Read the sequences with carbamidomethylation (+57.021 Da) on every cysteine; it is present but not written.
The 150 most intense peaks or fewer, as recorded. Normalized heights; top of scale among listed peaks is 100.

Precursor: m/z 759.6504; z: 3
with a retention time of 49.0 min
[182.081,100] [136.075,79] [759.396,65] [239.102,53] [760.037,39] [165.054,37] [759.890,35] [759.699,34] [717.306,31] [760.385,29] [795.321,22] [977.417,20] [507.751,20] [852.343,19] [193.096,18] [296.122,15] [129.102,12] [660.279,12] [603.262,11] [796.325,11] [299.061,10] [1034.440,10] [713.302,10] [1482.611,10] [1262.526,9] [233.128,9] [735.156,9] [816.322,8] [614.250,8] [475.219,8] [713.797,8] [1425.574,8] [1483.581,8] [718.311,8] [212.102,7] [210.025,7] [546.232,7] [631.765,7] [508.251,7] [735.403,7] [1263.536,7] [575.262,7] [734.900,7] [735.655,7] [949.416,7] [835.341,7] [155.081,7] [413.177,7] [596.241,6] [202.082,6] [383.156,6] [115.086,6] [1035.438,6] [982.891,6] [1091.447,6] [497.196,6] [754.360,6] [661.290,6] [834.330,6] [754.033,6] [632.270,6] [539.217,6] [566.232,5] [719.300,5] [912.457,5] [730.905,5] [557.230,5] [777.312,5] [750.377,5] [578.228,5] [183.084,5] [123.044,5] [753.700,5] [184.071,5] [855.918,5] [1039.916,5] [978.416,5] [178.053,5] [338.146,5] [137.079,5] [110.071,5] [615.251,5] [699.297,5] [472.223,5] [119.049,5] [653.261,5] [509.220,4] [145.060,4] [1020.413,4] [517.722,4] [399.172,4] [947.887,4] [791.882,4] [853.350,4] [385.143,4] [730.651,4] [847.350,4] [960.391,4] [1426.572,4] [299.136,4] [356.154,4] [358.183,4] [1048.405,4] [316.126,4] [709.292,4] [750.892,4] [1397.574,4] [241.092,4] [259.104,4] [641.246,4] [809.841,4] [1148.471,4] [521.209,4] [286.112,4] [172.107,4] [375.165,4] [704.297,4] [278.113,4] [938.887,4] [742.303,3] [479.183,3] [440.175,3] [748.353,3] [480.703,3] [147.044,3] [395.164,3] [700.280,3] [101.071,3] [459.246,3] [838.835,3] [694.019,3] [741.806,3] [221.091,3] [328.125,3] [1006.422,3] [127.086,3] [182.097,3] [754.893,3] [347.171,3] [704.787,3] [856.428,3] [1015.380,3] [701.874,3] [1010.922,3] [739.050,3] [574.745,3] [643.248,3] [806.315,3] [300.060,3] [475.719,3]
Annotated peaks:
127.086  int GP-28
136.075  Imm-Y
137.079  Imm-Y 13C
145.060  int GS
155.081  int GP
182.081  y1
183.084  y1 13C
184.071  b3-18
202.082  b3
212.102  int GGP
221.091  y2-18
239.102  y2
259.104  int GGSG
278.113  y3-18
286.112  int GGGN
296.122  y3
299.136  int PGGS
356.154  int PGGSG
358.183  b4
375.165  int GGPY
383.156  y4
399.172  b9-17^2
413.177  int PGGSGG
440.175  y5
472.223  b5
479.183  y6-18
480.703  b10-17^2
497.196  y6
509.220  b11-17^2
517.722  b11^2
546.232  b12^2
566.232  b13-17^2
574.745  b13^2
603.262  b6
631.765  b14^2
632.270  b14^2 13C
641.246  y8
643.248  b7-17
660.279  b7
699.297  b8-18
700.280  b8-17
704.297  b15-18^2
704.787  b15-17^2
713.302  b15^2
717.306  b8
718.311  b8 13C
741.806  b16^2
742.303  b16^2 13C
777.312  y10-18
795.321  y10
796.325  y10 13C
809.841  b18-18^2
834.330  y11-18
838.835  b19-17^2
847.350  b19^2
852.343  y11
853.350  y11 13C
938.887  b22-18^2
947.887  b22^2
960.391  b10-17
977.417  b10
978.416  b10 13C
982.891  b23-17^2
1010.922  b24-18^2
1034.440  b11
1035.438  b11 13C
1039.916  b25-17^2
1091.447  b12
1148.471  b13
1262.526  b14
1263.536  b14 13C
1425.574  b15
1426.572  b15 13C
1482.611  b16
Proposed peptide: GGSRNMGGPYGGGNYGPGGSGGSGGY (99%)
Chemical formula: C93H133N31O35S; Calculated mass: 2275.9301 Da; Matched intensity: 52%; Bonds covered: 21 of 25; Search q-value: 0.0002; Species: Homo sapiens; Residues whose order the peaks leave open: G1-S3, P9-Y10, P17-G18

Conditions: Sample: Homo sapiens. Recorded for this sample: material: prefrontal cortex, sarkosyl-insoluble filament extract; clinical group: FTLD-TDP type C; extract: sarkosyl-insoluble, chymotrypsin digest; fraction: 4. The proteins had been digested by chymotrypsin. Instrument: Q Exactive Plus (fragmentation by HCD).